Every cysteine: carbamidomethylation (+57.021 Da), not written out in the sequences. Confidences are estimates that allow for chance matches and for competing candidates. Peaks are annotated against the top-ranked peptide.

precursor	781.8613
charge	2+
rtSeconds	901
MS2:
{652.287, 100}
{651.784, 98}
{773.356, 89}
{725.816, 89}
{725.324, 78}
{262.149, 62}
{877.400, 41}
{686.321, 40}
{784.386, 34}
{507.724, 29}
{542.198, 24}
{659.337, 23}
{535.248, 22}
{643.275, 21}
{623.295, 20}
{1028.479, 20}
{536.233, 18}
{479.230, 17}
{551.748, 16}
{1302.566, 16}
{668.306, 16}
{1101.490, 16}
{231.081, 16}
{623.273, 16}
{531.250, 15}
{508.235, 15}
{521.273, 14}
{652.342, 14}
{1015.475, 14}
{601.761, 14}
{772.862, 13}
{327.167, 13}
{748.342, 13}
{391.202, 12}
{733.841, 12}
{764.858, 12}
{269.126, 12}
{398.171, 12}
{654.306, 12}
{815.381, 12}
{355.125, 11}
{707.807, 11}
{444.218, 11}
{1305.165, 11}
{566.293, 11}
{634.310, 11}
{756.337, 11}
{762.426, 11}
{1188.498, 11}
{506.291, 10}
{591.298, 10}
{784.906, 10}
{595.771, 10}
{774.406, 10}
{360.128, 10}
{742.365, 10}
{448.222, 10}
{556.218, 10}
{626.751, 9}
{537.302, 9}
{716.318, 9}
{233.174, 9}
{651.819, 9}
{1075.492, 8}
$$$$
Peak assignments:
  262.15 y2 +SR
  535.25 y5 +GTD
  634.31 y6 +V
  877.40 y8 +EN
  507.72 y9^2 +H
  1101.49 y10 +S
  623.27 y12^2 +GS
  1302.57 y13 +G
  651.78 y13^2
  725.32 y14^2 +F
  686.32 b7
  815.38 b8 +E
  1028.48 b10 +NV
  643.28 y13-NH3^2
  716.32 y14-H2O^2
  444.22 b5-H2O
  531.25 b6-H2O
  668.31 b7-H2O
  772.86 parent-H2O^2
  773.36 parent-NH3^2
  652.29 y13^2 13C
Peptide: IFGGSSHENVGTDSR (confident)
Mass error: -2.6 ppm | Share of listed intensity explained: 53% | Backbone bonds with an ion: 10 of 14 | Measured neutral mass: 1561.708 Da

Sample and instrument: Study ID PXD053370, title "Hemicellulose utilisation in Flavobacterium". The sample material stems from Flavobacterium sp. F52. The sample: material: whole cells; medium: minimal A medium with glucose. Digestion of the proteins employed trypsin. The mass spectrometer was Orbitrap Fusion.